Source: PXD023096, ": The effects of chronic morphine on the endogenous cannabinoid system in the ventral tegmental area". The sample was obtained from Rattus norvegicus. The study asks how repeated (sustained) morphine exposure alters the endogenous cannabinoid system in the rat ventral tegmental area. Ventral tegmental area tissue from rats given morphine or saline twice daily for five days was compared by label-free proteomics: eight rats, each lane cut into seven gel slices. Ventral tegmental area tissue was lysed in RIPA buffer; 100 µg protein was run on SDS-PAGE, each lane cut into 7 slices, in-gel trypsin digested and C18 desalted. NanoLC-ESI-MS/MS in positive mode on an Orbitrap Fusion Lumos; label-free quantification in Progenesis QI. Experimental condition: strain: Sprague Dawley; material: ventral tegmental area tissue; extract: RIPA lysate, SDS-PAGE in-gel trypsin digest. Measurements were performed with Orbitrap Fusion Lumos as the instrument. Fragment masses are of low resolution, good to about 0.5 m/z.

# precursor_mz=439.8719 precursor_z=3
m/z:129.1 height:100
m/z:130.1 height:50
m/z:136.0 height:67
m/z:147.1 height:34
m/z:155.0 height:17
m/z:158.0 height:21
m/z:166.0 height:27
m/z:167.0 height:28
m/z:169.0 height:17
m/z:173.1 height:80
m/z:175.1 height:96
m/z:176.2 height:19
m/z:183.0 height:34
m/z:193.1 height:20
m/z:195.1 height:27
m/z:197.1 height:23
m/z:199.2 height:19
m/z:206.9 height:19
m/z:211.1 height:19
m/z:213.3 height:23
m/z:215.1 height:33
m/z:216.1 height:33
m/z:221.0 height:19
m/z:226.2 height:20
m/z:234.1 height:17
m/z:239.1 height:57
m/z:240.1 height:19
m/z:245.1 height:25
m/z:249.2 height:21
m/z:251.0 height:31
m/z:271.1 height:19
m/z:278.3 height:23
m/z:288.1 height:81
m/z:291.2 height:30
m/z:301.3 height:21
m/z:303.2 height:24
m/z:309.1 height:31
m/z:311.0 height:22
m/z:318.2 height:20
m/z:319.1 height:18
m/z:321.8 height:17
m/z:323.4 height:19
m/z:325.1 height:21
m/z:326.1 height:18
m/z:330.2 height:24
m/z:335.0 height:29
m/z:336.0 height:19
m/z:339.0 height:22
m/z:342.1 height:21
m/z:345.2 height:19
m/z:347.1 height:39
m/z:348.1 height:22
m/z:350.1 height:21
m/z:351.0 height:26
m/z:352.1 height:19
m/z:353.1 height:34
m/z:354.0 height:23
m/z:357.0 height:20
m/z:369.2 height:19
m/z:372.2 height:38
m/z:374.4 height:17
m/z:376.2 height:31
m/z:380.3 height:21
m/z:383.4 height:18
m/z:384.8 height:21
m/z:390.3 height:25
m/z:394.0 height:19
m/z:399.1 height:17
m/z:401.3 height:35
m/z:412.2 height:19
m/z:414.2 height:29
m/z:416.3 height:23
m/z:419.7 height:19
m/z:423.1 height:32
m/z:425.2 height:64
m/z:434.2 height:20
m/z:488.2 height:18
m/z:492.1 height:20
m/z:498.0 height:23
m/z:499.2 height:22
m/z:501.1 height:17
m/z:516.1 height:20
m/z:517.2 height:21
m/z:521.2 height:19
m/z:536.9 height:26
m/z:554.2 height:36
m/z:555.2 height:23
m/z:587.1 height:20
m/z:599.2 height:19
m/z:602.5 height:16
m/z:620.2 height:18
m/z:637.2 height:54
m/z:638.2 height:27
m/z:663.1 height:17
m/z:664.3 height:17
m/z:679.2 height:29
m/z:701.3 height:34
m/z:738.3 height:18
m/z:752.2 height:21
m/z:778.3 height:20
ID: HTNYTM[Oxidation]EHIR 55% / HTNYTM[Oxidation]EHLR 40%
Peak annotations (best match): 136.0 immonium Y; 158.0 y1-NH3; 175.1 y1; 221.0 b2-H2O; 239.1 b2; 271.1 y2-NH3; 288.1 y2; 309.1 b5²⁺; 325.1 a3; 353.1 b3; 425.2 y3; 516.1 b4; 554.2 y4; 701.3 y5